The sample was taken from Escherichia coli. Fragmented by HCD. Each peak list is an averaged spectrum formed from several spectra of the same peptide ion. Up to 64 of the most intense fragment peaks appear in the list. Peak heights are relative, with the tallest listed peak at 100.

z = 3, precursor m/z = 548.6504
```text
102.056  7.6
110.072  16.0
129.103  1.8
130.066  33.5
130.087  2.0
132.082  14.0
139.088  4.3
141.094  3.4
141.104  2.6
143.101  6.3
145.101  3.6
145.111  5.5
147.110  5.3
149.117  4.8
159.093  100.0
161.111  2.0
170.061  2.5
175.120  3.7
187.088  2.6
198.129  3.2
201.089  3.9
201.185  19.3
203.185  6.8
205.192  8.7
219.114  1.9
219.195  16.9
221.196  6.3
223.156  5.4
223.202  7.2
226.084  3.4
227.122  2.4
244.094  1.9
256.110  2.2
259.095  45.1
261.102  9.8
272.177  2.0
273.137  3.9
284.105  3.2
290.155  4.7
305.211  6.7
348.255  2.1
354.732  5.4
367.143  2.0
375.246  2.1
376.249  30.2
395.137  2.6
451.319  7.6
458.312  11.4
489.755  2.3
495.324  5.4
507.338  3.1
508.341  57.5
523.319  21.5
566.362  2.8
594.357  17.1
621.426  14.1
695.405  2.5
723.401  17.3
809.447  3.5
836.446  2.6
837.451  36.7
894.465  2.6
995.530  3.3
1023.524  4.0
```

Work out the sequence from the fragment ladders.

In neutral form, the 3+ precursor at m/z 548.6504 has a mass of 1642.929 Da.

y series, read from the C-terminus, beginning at water plus a proton (19.018):
y1 451.319: +432.301 = K(+304.21)
y2 508.341: +57.022 = G
y3 621.426: +113.085 = L/I
From the final y ion to the whole peptide (MH+): 1022.51 = an unresolved gap

For the b series, read from the N-terminus and start from a proton (1.007):
b1 376.249: +375.242 = A with the terminal +304.21
b2 523.319: +147.070 = F
b3 594.357: +71.038 = A
b4 723.401: +129.044 = E
b5 837.451: +114.050 = N
b6 1023.524: +186.073 = W
Last b -> MH+ - H2O (whole peptide): 602.40 = an unresolved gap

The assignment is [+304.2054]-AFAENWLGK[+304.2054], and calculation gives its mass as 1642.929 Da. The mass differences alone cannot distinguish L from I.

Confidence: confident
Fragment annotation: 451.319 = y1, 508.341 = y2, 621.426 = y3, 376.249 = b1, 523.319 = b2, 594.357 = b3, 723.401 = b4, 837.451 = b5, 1023.524 = b6, 348.255 = a1, 495.324 = a2, 566.362 = a3, 695.405 = a4, 809.447 = a5, 995.530 = a6, 201.089 = AE internal, 219.114 = FA internal, 226.084 = EN-H2O internal, 244.094 = EN internal, 102.056 = immonium E, 159.093 = immonium W, 305.211 = whole tag